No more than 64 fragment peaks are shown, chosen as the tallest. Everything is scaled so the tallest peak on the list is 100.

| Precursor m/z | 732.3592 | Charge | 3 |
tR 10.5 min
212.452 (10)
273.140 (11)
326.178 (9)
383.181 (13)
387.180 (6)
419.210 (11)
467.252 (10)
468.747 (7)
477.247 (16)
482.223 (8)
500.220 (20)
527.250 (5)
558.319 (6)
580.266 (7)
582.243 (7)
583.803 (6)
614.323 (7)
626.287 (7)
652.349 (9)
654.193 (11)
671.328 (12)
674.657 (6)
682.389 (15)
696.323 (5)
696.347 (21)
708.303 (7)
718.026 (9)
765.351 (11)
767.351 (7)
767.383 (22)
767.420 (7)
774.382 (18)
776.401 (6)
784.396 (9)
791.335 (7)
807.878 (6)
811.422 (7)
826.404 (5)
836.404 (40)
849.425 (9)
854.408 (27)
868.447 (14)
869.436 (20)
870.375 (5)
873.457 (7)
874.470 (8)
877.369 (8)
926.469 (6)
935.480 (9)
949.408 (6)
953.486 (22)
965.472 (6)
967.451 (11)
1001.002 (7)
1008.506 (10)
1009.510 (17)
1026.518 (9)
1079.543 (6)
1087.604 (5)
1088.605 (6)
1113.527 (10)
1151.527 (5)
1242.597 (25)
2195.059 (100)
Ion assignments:
682.389: y6
811.422: y7 +E
868.447: y8 +G
1026.518: y10 +AS
1242.597: y12 +ES
671.328: y13^2 +V
965.472: y19^2
1001.002: y20^2 +A
500.220: b4
696.347: b6 +PV
767.383: b7 +A
854.408: b8 +S
953.486: b9 +V
477.247: b9^2
807.878: b16^2
1008.506: y10-H2O
1009.510: y10-NH3
482.223: b4-H2O
836.404: b8-H2O
935.480: b9-H2O
1151.527: b11-H2O
967.451: b19-H2O^2
2195.059: parent
Likeliest peptide: (cam)-HAFSPVASVESASGETLHSPK (confidence 0.70) / H(cam)AFSPVASVESASGETLHSPK (confidence 0.20)
The fragments leave the site open.
From protein: Alpha-2-HS-glycoprotein (Ahsg, P29699)
Location: 302-322
Organism: Mus musculus
Neutral mass: 2194.056 Da

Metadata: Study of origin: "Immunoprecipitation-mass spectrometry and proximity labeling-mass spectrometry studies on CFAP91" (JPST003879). Origin (species): Mus musculus. Sample details: method: nanoLC-MS/MS, timsTOF Pro. Protein cleavage by trypsin.